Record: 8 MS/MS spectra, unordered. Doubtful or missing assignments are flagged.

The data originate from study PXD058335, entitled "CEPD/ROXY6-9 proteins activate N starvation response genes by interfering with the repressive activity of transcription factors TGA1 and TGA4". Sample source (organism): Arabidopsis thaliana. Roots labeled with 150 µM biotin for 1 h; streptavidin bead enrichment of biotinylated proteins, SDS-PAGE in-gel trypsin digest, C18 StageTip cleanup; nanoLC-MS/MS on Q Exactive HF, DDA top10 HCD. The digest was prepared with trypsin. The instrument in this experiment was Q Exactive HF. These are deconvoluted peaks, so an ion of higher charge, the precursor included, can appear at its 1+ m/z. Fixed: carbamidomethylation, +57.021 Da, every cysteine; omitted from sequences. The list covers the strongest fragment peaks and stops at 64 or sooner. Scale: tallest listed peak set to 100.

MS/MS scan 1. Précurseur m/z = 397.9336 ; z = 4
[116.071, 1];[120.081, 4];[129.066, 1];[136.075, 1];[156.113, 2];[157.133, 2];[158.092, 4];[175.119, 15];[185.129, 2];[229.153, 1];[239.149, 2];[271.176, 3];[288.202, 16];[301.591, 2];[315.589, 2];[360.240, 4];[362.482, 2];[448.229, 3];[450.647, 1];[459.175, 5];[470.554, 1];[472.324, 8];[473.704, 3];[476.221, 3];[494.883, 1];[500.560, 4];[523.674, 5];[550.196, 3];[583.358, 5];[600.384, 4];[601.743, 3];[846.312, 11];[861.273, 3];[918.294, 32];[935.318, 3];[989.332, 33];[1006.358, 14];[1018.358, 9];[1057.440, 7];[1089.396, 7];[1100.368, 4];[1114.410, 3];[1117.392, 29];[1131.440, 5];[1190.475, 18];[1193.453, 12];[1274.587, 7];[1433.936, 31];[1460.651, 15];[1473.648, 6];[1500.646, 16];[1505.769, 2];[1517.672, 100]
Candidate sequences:
1) AGGECLTFDQLALR, carrying a calcium ion in place of two protons (+37.947 Da) at an undetermined site - 90%
Assigned peaks:
120.081  imm. F
129.066  b2
157.133  LA-CO internal
158.092  a3
175.119  y1
185.129  LA internal
271.176  y2-NH3
288.202  y2
472.324  y4
583.358  y5-NH3
600.384  y5
989.332  b9
1089.396  a10
1100.368  b10-NH3
1117.392  b10
1274.587  y10
1460.651  y12
1500.646  y13-NH3
1517.672  y13

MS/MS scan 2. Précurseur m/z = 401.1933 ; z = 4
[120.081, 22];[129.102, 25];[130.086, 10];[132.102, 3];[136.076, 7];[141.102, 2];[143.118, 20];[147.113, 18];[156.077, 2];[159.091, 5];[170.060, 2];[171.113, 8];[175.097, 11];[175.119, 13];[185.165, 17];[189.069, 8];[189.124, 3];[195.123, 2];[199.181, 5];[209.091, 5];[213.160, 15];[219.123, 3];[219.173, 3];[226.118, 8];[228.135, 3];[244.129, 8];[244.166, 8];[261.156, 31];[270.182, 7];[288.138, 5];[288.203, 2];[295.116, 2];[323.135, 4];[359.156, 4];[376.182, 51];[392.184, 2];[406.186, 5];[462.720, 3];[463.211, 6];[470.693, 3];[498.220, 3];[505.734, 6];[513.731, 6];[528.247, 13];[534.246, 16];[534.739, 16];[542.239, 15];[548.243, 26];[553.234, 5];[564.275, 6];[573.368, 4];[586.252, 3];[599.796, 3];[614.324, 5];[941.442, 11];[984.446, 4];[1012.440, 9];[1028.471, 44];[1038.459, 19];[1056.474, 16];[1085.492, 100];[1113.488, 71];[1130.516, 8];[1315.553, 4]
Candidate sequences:
1) AVVQVFEGTSGIDNK with a calcium ion in place of two protons (+37.947 Da) (unlocalised) - 90%
Assigned peaks:
120.081  imm. F
129.102  y1-H2O
130.086  y1-NH3
143.118  a2
147.113  y1
171.113  b2
244.129  y2-NH3
261.156  y2
270.182  b3
359.156  y3-NH3
376.182  y3
470.693  y9-H2O(2+)
1028.471  a10
1038.459  b10-H2O
1056.474  b10
1085.492  a11
1113.488  b11
1315.553  y12-NH3

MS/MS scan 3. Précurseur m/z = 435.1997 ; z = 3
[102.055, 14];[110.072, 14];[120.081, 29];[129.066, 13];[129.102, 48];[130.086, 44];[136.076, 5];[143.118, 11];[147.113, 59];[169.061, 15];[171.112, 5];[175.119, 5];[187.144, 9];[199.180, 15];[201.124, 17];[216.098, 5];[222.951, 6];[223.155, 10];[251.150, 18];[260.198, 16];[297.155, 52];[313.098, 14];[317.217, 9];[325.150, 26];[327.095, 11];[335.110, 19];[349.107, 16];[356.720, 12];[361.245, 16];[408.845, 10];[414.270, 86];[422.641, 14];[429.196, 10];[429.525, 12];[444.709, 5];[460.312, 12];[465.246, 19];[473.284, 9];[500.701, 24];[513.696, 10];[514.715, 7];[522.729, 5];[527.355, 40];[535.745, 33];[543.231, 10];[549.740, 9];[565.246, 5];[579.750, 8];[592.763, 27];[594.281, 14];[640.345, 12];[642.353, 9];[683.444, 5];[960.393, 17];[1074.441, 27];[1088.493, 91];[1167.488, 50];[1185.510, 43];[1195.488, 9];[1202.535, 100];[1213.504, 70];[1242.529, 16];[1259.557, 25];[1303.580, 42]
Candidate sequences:
1) TNAENEFVTIK + a calcium ion in place of two protons (+37.947 Da) (site open) - 90%
Taxon: Homo sapiens
Assigned peaks:
102.055  imm. E
120.081  imm. F
129.102  y1-H2O
130.086  y1-NH3
147.113  y1
216.098  b2
260.198  y2
361.245  y3
429.196  p-H2O(3+)
429.525  p-NH3(3+)
444.709  y7(2+)
460.312  y4
535.745  y9-H2O(2+)
592.763  y10-H2O(2+)
1088.493  y9
1185.510  y10-NH3
1202.535  y10
1303.580  p

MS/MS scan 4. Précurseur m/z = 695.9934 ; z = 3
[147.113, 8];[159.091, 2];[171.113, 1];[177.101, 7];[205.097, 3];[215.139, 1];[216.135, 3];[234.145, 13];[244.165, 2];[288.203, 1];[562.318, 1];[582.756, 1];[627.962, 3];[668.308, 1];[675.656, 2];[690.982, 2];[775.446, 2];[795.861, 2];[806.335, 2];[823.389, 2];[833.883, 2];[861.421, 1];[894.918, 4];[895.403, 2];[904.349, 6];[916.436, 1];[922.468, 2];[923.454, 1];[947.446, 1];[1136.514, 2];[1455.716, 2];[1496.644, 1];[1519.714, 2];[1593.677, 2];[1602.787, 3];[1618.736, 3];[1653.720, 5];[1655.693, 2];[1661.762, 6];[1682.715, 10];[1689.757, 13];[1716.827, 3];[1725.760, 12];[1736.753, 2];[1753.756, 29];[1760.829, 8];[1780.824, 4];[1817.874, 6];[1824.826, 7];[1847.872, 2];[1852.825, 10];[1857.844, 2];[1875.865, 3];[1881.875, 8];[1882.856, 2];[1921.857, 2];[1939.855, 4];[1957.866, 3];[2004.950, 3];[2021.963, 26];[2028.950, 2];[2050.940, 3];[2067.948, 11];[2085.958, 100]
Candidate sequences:
1) GFTNFALDFLM(ox)GGVSAAVSK, carrying a calcium ion in place of two protons (+37.947 Da) at an undetermined site - 90%
Assigned peaks:
147.113  y1
177.101  a2
205.097  b2
216.135  y2-H2O
234.145  y2
562.318  y6
627.962  y18(3+)
904.349  b8
922.468  y10
1455.716  y15-CH4SO
1519.714  y15
1593.677  b15-H2O
1602.787  y16-CH4SO
1682.715  b16
1689.757  b17-CH4SO
1716.827  y17-CH4SO
1725.760  a17
1753.756  b17
1780.824  y17
1817.874  y18-CH4SO
1824.826  a18
1852.825  b18
1875.865  b19-CH4SO
1881.875  y18
1921.857  b19-H2O
1939.855  b19
2028.950  y19
2085.958  p

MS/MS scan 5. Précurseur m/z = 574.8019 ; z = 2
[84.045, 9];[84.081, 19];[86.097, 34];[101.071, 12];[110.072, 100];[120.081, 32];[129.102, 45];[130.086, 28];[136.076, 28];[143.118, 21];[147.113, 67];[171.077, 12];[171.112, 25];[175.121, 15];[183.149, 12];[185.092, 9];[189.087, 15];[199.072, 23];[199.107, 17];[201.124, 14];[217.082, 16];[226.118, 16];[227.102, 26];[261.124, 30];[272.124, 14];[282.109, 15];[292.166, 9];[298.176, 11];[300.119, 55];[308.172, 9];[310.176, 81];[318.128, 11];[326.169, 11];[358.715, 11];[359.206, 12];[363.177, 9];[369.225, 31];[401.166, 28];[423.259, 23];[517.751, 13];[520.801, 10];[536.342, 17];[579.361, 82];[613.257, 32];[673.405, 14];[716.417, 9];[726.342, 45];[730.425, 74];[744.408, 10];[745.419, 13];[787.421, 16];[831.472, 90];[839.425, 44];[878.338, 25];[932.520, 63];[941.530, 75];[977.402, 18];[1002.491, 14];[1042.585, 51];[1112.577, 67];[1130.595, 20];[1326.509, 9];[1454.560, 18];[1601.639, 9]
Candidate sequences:
1) (fo)-STTTGHLIYK - 65%
2) S(fo)TTTGHLIYK - 15%
3) ST(fo)TTGHLIYK - 10%
Assigned peaks (first sequence):
84.081  imm. K-NH3
86.097  imm. L/I
110.072  imm. H
129.102  y1-H2O
130.086  y1-NH3
136.076  imm. Y
147.113  y1
189.087  a2
199.072  b2-H2O
217.082  b2
292.166  y2-H2O
300.119  b3-H2O
308.172  GHL internal
310.176  y2
318.128  b3
401.166  b4-H2O
423.259  y3
536.342  y4
613.257  b6
673.405  y5
726.342  b7
730.425  y6
831.472  y7
839.425  b8
932.520  y8
1002.491  b9

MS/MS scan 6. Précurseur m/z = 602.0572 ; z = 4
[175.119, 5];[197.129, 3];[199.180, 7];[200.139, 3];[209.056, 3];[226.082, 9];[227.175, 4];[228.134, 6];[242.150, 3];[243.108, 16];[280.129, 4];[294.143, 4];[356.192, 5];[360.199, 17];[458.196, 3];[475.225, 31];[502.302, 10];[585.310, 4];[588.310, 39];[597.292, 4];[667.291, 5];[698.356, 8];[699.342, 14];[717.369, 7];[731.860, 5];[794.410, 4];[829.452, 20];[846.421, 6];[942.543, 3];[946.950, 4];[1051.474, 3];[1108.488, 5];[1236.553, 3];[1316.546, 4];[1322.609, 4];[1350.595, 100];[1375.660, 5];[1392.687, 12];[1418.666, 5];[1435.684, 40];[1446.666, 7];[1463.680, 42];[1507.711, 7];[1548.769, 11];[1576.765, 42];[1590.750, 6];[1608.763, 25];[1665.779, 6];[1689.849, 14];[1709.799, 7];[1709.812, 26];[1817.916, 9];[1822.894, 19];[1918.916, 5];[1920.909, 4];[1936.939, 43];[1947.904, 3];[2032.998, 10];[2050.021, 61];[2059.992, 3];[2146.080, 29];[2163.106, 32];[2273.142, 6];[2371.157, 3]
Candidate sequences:
1) NQILNLTTDNANILLQIDNAR with a calcium ion in place of two protons (+37.947 Da); the site is not settled - 90%
Taxon: Homo sapiens
Assigned peaks:
175.119  y1
199.180  IL-CO internal
200.139  LN-CO internal
226.082  b2-NH3
227.175  IL internal
228.134  LN internal
242.150  QI internal
243.108  b2
356.192  b3
360.199  y3
458.196  y4-NH3
475.225  y4
588.310  y5
698.356  y6-H2O
699.342  y6-NH3
829.452  y7
942.543  y8
1051.474  b9
1236.553  b11
1322.609  a12
1350.595  b12
1435.684  a13
1463.680  b13
1507.711  y13
1548.769  a14
1576.765  b14
1590.750  y14-H2O
1608.763  y14
1689.849  b15
1709.812  y15
1817.916  b16
1822.894  y16
1918.916  y17-H2O
1936.939  y17
2032.998  y18-NH3
2050.021  y18
2146.080  y19-NH3
2163.106  y19
2273.142  y20-H2O

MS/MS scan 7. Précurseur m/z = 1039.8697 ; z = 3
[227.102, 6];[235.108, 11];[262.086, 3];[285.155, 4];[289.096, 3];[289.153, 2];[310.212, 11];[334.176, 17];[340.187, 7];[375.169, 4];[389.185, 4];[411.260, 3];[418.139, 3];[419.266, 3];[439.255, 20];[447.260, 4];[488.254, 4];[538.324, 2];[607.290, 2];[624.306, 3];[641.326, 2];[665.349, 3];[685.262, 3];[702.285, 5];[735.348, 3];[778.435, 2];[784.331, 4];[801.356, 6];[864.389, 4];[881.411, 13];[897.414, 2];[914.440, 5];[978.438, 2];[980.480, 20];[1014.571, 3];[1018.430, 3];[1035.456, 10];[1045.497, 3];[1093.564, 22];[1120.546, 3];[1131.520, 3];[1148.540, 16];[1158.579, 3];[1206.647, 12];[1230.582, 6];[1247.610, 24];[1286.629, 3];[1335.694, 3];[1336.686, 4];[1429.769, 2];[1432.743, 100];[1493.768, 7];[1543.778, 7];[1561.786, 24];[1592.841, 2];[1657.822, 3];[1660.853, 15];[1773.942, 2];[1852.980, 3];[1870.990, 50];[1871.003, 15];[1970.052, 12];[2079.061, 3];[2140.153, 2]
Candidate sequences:
1) YAVICQENGLVPIVEPEILVD(-h2o)GSHDIQK - 40%
2) YAVICQENGLVPIVEPEILVDGSHD(-h2o)IQK - 40%
3) YAVICQENGLVPIVEPEILVDGS(-h2o)HDIQK - 5%
4) other - 15%
Assigned peaks (first sequence):
227.102  EP internal
235.108  b2
285.155  NGL internal
289.096  CQ internal
310.212  LVP internal
334.176  b3
340.187  PEI internal
418.139  CQE internal
419.266  a4
439.255  PIVE internal
447.260  b4
607.290  b5
665.349  PIVEPE internal
735.348  b6
864.389  b7
881.411  y8
978.438  b8
980.480  y9
1018.430  b9-NH3
1035.456  b9
1093.564  y10
1120.546  a10
1131.520  b10-NH3
1148.540  b10
1206.647  y11
1230.582  b11-NH3
1247.610  b11
1335.694  y12
1336.686  y12 M+1
1432.743  y13
1543.778  y14-H2O
1561.786  y14
1660.853  y15
1773.942  y16
1852.980  y17-H2O
1870.990  y17
1970.052  y18
2140.153  y20

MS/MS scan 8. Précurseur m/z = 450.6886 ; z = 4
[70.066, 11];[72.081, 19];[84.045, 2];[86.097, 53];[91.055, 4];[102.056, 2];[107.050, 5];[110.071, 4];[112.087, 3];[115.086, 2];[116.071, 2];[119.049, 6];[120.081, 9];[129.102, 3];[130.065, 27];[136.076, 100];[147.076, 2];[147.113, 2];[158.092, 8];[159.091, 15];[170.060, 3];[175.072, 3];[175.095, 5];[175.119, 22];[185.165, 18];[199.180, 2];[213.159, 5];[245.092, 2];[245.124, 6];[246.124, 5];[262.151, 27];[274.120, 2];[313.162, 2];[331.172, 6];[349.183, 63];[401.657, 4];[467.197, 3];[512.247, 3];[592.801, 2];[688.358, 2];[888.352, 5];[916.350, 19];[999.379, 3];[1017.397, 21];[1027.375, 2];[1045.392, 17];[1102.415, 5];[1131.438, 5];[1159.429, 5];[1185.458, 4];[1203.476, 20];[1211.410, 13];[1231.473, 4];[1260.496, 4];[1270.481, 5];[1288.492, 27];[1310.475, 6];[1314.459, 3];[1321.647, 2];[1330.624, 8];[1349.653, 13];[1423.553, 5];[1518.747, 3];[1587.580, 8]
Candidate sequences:
1) LVSWYDNEWGYSSR plus a calcium ion in place of two protons (+37.947 Da), site not determined - 90%
Assigned peaks:
72.081  imm. V
84.045  imm. E-H2O
86.097  imm. L/I
102.056  imm. E
112.087  imm. R-NH3
136.076  imm. Y
147.076  SS-CO internal
158.092  y1-NH3
159.091  imm. W
175.072  SS internal
175.095  y3(2+)
175.119  y1
185.165  a2
213.159  b2
245.124  y2-NH3
246.124  SW-CO internal
262.151  y2
274.120  SW internal
331.172  y3-H2O
349.183  y3
512.247  y4
888.352  a7
916.350  b7
1017.397  a8
1027.375  b8-H2O
1045.392  b8
1203.476  a9
1231.473  b9
1260.496  a10
1270.481  b10-H2O
1288.492  b10
1314.459  y10
1587.580  y12